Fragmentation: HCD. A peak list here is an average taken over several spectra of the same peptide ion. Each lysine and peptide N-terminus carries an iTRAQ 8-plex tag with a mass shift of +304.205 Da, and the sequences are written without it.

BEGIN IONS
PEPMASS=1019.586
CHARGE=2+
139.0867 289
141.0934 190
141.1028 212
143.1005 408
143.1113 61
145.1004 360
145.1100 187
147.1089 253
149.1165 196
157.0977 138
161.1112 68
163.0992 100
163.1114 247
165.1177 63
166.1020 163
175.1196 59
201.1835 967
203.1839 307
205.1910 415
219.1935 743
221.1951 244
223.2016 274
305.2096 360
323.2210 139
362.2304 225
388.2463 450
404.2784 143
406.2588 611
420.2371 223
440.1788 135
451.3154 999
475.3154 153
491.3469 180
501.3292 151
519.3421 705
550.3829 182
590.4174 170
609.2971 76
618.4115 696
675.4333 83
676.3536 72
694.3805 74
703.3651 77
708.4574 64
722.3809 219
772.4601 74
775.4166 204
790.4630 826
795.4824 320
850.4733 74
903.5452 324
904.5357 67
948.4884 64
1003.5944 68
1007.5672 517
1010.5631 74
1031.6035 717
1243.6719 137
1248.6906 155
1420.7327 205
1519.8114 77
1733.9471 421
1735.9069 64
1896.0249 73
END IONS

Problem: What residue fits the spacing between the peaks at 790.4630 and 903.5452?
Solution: The two peaks differ by 113.0822; this matches leucine or isoleucine (L/I), residue mass 113.0841.

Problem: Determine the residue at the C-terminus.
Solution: Lysine, i.e. K.

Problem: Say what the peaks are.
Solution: 451.32 (y1), 550.38 (y2), 708.46 (y4), 795.48 (y5), 1007.57 (y7), 1248.69 (y9), 1420.73 (y11), 1519.81 (y12), 406.26 (b1), 519.34 (b2), 618.41 (b3), 675.43 (b4), 790.46 (b5), 903.55 (b6), 1031.60 (b7), 1243.67 (b9), 501.33 (b2-H2O), 772.46 (b5-H2O), 491.35 (a2), 590.42 (a3), 1003.59 (a7), 1010.56 (precursor-H2O++), 157.10 (VG internal), 305.21 (tag ion), 904.54 (b6 iso1)

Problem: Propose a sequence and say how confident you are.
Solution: TLVGDLQPDSGTVK [confident, 99%]

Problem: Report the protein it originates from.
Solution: Probable ATP-binding protein YbiT (ybiT, P0A9U3), residues 364 to 377.

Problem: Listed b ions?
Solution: b1, b2, b3, b4, b5, b6, b7 and b9.